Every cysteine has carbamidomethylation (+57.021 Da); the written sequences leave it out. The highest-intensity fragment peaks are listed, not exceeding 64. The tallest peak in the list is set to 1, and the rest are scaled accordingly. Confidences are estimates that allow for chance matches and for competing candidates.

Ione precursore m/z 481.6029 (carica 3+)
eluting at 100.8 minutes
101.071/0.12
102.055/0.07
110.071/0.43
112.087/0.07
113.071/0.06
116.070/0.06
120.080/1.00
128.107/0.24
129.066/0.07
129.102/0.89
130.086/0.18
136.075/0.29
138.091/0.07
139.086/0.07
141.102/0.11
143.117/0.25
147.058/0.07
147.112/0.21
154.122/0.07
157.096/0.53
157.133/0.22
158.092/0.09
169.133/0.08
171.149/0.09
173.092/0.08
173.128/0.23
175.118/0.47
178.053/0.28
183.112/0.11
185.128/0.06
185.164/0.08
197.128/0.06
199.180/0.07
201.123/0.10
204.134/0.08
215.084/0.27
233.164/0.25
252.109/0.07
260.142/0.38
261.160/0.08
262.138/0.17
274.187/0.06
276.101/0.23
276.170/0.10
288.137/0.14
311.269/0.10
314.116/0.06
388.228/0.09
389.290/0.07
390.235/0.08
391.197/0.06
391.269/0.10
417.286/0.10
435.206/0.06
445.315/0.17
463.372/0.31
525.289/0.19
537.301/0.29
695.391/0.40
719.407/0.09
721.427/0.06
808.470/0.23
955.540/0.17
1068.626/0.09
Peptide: [Carbamyl]-VTMLFLGLHNVR
Estimated confidence: high
Mods: carbamylation on the N-terminus | Theoretical neutral mass: 1441.7864 Da | Explained intensity: 29% | Protein match: Aspartate--tRNA ligase, cytoplasmic (DARS1, P14868) | Position in protein: 476-487
Ion assignments:
- 110.071: Imm-H
- 112.087: Imm-R-NH3
- 120.080: Imm-F
- 158.092: y1-NH3
- 175.118: y1
- 274.187: y2
- 388.228: y3
- 525.289: y4
- 695.391: y6
- 808.470: y7
- 955.540: y8
- 1068.626: y9

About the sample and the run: The material is from Homo sapiens. Experimental condition: strain: HUVEC (primary human umbilical vein endothelial cells); material: endothelial cells; extract: cytoplasmic protein fraction; treatment: untreated control; method: Q Exactive, data-dependent acquisition, label-free. Digested with trypsin. The fragmentation method was HCD.